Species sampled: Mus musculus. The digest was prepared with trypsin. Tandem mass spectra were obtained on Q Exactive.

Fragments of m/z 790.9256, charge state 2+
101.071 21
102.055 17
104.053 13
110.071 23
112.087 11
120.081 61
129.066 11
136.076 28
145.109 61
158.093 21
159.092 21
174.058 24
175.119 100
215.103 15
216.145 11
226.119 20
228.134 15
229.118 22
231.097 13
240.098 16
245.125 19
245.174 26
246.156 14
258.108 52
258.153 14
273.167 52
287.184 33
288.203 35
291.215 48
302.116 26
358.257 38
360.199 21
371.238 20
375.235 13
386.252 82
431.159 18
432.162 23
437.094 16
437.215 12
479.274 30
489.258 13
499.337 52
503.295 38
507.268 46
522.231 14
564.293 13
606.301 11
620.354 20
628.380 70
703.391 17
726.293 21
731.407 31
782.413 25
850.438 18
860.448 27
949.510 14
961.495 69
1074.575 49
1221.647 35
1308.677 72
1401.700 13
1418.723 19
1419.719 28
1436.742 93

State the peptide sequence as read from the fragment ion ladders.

Precursor neutral mass is 1579.837 Da (m/z 790.9256, charge state 2+).

y series from the C-terminal end, starting value H2O + H+ (19.018):
y1 175.119: +156.101 = R
y3 375.235: +200.116 = a mass that would fit L/I + S, or T + V
y4 503.295: +128.060 = Q
y6 731.407: +228.112 = a mass that would fit D + L/I, or E + V, or M + P
y7 860.448: +129.041 = E
y8 961.495: +101.047 = T
y9 1074.575: +113.080 = L/I
y10 1221.647: +147.072 = F
y11 1308.677: +87.030 = S
The gap from the last y ion to the whole peptide (MH+) is 272.17, which corresponds to Q with the terminal +144.10

Reading from the N-terminal end, the b series starts at a proton (1.007):
b1 273.167: +272.160 = Q with the terminal +144.10
b2 360.199: +87.032 = S
b3 507.268: +147.069 = F
b4 620.354: +113.086 = L/I
b6 850.438: +230.084 = a mass that would fit E + T
b7 949.510: +99.072 = V

b 949.510 plus y 503.295 differs from the neutral mass plus two protons by 129.05 = E

Together the steps give (+144.10)-QSFLTEVEQ[200.116]R, with each open stretch written as its mass. Each L may be isoleucine.

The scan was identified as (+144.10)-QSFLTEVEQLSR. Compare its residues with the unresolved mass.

200.116 = LS (calculated 200.116)
Whole peptide: calculated 1579.833 Da, measured 1579.837.

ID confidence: high, 99%
Assignments:
| m/z | ion |
|---|---|
| 175.119 | y1 |
| 375.235 | y3 |
| 503.295 | y4 |
| 731.407 | y6 |
| 860.448 | y7 |
| 961.495 | y8 |
| 1074.575 | y9 |
| 1221.647 | y10 |
| 1308.677 | y11 |
| 273.167 | b1 |
| 360.199 | b2 |
| 507.268 | b3 |
| 620.354 | b4 |
| 850.438 | b6 |
| 949.510 | b7 |
| 158.093 | y1-NH3 |
| 245.125 | y2-NH3 |
| 489.258 | b3-H2O |
| 703.391 | b5-H2O |
| 245.174 | a1 |
| 479.274 | a3 |
| 782.413 | precursor-NH3²⁺ |
| 229.118 | EV internal |
| 231.097 | TE internal |
| 240.098 | EQ-H2O internal |
| 258.108 | EQ internal |
| 101.071 | imm. Q |
| 102.055 | imm. E |
| 112.087 | imm. R-NH3 |
| 120.081 | imm. F |
| 145.109 | tag ion |